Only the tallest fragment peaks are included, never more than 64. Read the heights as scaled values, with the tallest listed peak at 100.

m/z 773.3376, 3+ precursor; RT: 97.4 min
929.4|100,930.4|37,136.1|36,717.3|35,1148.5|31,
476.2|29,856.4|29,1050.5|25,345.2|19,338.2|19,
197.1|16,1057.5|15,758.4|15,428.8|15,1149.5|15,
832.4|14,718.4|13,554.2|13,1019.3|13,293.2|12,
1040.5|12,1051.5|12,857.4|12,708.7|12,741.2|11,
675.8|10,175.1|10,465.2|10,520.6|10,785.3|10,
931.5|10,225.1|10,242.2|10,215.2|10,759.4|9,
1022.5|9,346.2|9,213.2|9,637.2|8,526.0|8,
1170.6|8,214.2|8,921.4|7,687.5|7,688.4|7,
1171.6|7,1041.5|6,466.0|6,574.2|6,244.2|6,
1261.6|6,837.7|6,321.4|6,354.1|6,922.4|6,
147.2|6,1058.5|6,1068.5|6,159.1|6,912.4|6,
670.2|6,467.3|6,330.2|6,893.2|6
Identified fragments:
ion	m/z
y1	175.1
y2	338.2
y4	554.2
y5	717.3
y6	832.4
y7	929.4
y7^2+	465.2
y8	1057.5
y9	1170.6
b2	244.2
b4	574.2
b6	785.3
b7	856.4
b7^2+	428.8
b8	1019.3
b9	1148.5
b10	1261.6
y7-NH3	912.4
y8-NH3	1040.5
b4-H3PO4	476.2
b7-H3PO4	758.4
b8-H3PO4	921.4
b9-H3PO4	1050.5
b9-H3PO4^2+	526.0
imm(Y)	136.1
y5 iso1	718.4
b7-H3PO4 iso1	759.4
b7 iso1	857.4
y7 iso1	930.4
y8-NH3 iso1	1041.5
b9-H3PO4 iso1	1051.5
y8 iso1	1058.5
b9 iso1	1149.5
y9 iso1	1171.6
Best match: RSYS(ph)PNAYEIQPDYSEYR
Estimated confidence: fairly high, 90%
Other contenders: RS(ph)YSPNAYEIQPDYSEYR [very low, 10%]
The peaks do not settle the modification site.
Precursor error: +9.5 ppm; Intensity explained: 70%; Backbone bonds with an ion: 13 of 17; Source protein: Type 1 phosphatases regulator YPI1 (YPI1, P43587); Species: Saccharomyces cerevisiae; Precursor neutral mass: 2316.991 Da; Residues the ladder does not order: R1-S2, Y3-S4, P5-N6, S15-E16

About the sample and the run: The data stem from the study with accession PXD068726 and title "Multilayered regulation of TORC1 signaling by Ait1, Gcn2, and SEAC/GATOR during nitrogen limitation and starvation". The sample is from Saccharomyces cerevisiae. Proteins reduced/alkylated (TCEP, iodoacetamide), digested with LysC then trypsin, C18 desalted, phosphopeptides enriched with Ti(IV)-IMAC (flow-through kept for total protein); label-free LC-MS/MS on Orbitrap Fusion Lumos. Digestion was done with trypsin. Instrument: Orbitrap Fusion Lumos. Fragment masses are of low resolution, good to about 0.5 m/z.